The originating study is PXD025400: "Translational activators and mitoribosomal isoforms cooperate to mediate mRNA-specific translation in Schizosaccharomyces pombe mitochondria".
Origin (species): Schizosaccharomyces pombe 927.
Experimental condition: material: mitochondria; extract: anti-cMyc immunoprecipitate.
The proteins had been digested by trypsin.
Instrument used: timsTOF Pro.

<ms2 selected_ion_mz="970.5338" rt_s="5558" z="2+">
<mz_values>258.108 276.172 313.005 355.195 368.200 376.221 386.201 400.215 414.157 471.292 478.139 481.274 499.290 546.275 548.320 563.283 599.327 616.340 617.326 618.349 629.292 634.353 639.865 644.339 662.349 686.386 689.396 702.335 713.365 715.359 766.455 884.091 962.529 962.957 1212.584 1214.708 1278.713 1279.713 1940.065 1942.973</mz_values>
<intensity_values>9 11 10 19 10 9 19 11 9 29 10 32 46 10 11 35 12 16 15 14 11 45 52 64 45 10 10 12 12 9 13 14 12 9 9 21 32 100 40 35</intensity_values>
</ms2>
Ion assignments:
* 1278.713 = y12
* 639.865 = y12(2+)
* 386.201 = b5
* 499.290 = b6
* 662.349 = b7
* 276.172 = y2-H2O
* 1214.708 = y12-CH4SO
* 368.200 = b5-H2O
* 481.274 = b6-H2O
* 644.339 = b7-H2O
* 471.292 = a6
* 634.353 = a7
* 1940.065 = p
ID: VAGGTLYPGLM[Oxidation]VTSGIIFK
Probability correct: 60%
Neutral mass: 1939.053 Da